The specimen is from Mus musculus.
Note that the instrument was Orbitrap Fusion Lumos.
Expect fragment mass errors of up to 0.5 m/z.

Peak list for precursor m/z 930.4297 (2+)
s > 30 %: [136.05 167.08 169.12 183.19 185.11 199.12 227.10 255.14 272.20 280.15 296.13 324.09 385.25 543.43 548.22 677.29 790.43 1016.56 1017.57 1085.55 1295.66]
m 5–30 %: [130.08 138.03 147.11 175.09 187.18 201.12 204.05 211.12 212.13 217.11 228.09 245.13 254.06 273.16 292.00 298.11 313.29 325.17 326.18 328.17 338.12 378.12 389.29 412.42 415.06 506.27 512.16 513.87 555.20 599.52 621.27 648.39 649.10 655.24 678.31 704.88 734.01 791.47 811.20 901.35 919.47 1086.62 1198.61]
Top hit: (-h2o)-EEPEPLS(ph)PELEYIPR
How sure: confident, 99%
Alternatives: none
Calculated monoisotopic mass: 1858.8390 Da | Error: +3.1 ppm | Matched intensity: 38% | Taxon: Mus musculus | Residues the ladder does not order: E1-P3, E4-P5, L6-S7, L10-E11
Fragment ions: 136.05 is imm. Y, 175.09 is y(1), 254.06 is y(2)-18, 255.14 is y(2)-17, 272.20 is y(2), 338.12 is b(3), 385.25 is y(3), 548.22 is y(4), 648.39 is y(11)-98(2+), 649.10 is y(10)(2+), 677.29 is b(6) or y(5), 790.43 is y(6), 791.47 is y(6)+i, 919.47 is y(7), 1016.56 is y(8), 1017.57 is y(8)+i, 1085.55 is y(9)-98 or b(10)-98, 1198.61 is y(10)-98, 1295.66 is y(11)-98